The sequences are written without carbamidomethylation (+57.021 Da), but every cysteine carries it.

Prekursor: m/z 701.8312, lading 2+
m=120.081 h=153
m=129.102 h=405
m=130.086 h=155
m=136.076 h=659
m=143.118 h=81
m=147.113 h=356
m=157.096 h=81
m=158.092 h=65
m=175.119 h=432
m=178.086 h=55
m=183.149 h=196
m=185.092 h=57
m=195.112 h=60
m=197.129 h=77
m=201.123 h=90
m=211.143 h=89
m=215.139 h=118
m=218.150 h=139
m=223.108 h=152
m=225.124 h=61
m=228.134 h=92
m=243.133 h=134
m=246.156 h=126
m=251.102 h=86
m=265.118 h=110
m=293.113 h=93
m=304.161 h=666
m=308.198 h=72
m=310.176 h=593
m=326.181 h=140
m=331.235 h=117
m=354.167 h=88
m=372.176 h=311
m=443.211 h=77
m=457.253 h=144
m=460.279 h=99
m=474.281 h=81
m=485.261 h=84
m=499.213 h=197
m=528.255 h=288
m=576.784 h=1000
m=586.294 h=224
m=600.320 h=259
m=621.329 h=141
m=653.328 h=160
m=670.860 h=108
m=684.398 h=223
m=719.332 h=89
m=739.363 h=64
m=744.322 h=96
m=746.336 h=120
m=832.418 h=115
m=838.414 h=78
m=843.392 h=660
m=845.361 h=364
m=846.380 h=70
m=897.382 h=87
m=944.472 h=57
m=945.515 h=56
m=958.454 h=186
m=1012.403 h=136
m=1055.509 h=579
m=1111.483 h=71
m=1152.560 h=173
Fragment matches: y10++ at 576.784, Imm-Y at 136.076, y2 at 310.176, y9 at 1055.509, y1-H2O at 129.102, y1 at 147.113, y9++ at 528.255, y8 at 958.454, y10 at 1152.560, y1-NH3 at 130.086, a2 at 223.108, y6 at 744.322, b2 at 251.102, internal PPI at 308.198
Sequence: YSPPITSTMDYK
Confidence: high, 99%
Modifications: none
Chemical formula: C63H95N13O21S
Mass error: -0.5 ppm
Matched intensity: 39%
Bonds covered: 6 of 11
Cleavage: one end was not made by the enzyme
Residues the ladder does not order: Y1-S2, I5-T6, S7-D10

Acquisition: Sample details: organism: Metallosphaera javensis; material: whole cells; treatment: none (host monoculture). Digest: trypsin. Spectra were acquired by HCD fragmentation; the instrument was Orbitrap Exploris 480.